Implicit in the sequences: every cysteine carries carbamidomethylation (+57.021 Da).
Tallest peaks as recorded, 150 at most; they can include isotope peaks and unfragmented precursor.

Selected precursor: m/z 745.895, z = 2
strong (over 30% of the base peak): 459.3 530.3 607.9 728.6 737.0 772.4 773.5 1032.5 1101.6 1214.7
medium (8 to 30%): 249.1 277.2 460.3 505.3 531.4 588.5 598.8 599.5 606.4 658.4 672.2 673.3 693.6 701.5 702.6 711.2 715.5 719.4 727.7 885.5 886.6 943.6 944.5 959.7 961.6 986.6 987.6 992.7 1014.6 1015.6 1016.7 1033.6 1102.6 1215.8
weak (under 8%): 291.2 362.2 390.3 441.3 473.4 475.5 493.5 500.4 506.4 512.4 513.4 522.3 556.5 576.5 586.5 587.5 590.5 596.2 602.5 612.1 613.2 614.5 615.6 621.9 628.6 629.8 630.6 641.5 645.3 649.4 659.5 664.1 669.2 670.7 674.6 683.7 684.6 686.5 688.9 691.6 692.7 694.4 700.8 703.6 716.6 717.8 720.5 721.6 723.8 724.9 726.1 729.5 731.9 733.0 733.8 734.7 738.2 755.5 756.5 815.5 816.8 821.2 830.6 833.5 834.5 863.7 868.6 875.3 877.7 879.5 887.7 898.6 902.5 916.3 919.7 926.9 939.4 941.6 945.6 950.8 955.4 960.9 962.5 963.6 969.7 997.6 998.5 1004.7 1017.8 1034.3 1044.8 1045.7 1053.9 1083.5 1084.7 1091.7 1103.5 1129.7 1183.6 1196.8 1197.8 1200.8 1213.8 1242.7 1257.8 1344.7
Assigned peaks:
a2 249.1
b2 277.2
y3 291.2
b3 390.3
y5-H2O 441.3
y5 459.3
y5 13C 460.3
b4 505.3
b4 13C 506.4
y6-H2O 512.4
y6 530.3
y6 13C 531.4
b5-H2O 588.5
b5 606.4
y12^2+ 607.9
y7 658.4
y7 13C 659.5
b6-H2O 701.5
b6 719.4
b6 13C 720.5
p-H2O^2+ 737.0
y8 772.4
y8 13C 773.5
b7-H2O 815.5
b7 833.5
b7 13C 834.5
y9 885.5
y9 13C 886.6
b8-H2O 943.6
b8 961.6
b8 13C 962.5
y10 986.6
y10 13C 987.6
b9-H2O 1014.6
b9 1032.5
b9 13C 1033.6
y11 1101.6
y11 13C 1102.6
b10 1129.7
b11-NH3 1183.6
y12 1214.7
y12 13C 1215.8
b13 1344.7
Top hit: YIIDTINQAPAGSK (0.99)
Mods: none | Explained intensity: 62% | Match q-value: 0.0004 | Neutral mass: 1489.775 Da | Order not shown by the fragments: Y1-I2, G12-S13

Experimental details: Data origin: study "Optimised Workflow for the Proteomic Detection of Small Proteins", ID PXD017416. Origin (species): Bacillus subtilis subsp. subtilis str. 168. Sample details: strain: 168 trp+; material: cells (intracellular proteins); extract: Lys-C digest; method: LTQ Orbitrap Elite, CID. Ions fragmented via CID. Fragments were measured at unit resolution, so match them within 0.5 m/z.